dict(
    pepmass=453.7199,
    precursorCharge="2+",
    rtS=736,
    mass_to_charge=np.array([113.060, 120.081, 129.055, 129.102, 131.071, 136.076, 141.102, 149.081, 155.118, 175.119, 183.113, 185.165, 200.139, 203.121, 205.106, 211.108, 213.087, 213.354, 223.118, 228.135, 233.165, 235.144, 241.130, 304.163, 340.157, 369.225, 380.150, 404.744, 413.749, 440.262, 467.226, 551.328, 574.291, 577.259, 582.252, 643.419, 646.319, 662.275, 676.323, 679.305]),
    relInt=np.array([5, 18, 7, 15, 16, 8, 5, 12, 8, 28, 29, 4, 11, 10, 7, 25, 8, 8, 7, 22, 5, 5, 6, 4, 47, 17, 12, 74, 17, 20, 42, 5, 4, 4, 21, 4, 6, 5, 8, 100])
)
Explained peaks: 175.119 (y1), 304.163 (y2), 467.226 (y3), 582.252 (y4), 679.305 (y5), 340.157 (y5^2), 228.135 (b2), 662.275 (y5-NH3), 211.108 (b2-NH3), 200.139 (a2), 213.087 (internal PD), 136.076 (immonium Y)
Interpretation: LNPDYER, high
Monoisotopic mass: 905.4243 Da; Bond coverage: 5 of 6; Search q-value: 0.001; Source protein: Disks large homolog 5 (DLG5, Q8TDM6); Observed mass: 905.425 Da

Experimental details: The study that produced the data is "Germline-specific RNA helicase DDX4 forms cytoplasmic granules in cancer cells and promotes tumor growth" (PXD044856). Sample: Homo sapiens. Conditions of this sample: treatment: anti-DDX4 immunoprecipitation; extract: immunoprecipitate. The peptides result from digestion with trypsin. The instrument was LTQ Orbitrap Elite, and the fragmentation method was HCD.